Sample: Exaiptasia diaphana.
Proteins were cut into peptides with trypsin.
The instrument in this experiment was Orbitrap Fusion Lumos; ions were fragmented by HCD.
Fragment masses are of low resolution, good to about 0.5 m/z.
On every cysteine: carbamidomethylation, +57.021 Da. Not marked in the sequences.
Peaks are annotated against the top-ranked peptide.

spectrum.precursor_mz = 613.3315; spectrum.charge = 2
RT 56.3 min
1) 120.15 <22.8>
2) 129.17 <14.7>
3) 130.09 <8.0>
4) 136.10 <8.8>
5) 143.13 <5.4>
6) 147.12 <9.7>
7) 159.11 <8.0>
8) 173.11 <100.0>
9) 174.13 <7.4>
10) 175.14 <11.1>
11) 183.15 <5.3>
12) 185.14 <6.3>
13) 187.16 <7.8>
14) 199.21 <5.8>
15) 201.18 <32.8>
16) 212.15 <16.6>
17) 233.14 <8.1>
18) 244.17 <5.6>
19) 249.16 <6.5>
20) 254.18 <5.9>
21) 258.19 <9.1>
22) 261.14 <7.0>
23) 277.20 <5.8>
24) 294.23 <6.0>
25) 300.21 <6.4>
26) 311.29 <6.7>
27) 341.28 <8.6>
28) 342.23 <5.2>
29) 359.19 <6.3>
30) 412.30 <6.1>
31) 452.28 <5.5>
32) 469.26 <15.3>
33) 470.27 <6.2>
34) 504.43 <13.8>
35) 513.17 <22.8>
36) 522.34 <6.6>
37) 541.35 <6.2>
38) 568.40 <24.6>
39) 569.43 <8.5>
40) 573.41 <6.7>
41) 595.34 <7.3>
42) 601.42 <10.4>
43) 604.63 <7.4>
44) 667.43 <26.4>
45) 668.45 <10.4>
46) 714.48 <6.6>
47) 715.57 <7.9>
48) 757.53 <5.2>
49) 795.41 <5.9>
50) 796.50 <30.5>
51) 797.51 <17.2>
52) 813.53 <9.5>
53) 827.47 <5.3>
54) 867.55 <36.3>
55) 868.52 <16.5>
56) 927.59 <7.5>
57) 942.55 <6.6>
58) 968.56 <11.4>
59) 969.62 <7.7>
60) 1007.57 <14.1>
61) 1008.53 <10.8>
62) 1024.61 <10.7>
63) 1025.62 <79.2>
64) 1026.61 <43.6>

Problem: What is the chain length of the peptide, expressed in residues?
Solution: Residues: 11.

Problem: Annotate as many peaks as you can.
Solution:
175.14,y_1 +R
469.26,y_3 +FF
568.40,y_4 +V
667.43,y_5 +V
796.50,y_6 +E
867.55,y_7 +A
968.56,y_8 +T
1025.62,y_9 +G
201.18,b_2 +SL
258.19,b_3 +G
359.19,b_4 +T
757.53,b_8
452.28,y_3-NH3
1007.57,y_9-H2O
504.43,y_9-H2O++
183.15,b_2-H2O
341.28,b_4-H2O
412.30,b_5-H2O
541.35,b_6-H2O
173.11,a_2
120.15,imm. F
470.27,y_3 isotope
569.43,y_4 isotope
668.45,y_5 isotope
797.51,y_6 isotope
868.52,y_7 isotope
969.62,y_8 isotope
1026.61,y_9 isotope

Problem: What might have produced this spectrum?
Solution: SLGTAEVVFFR (99%)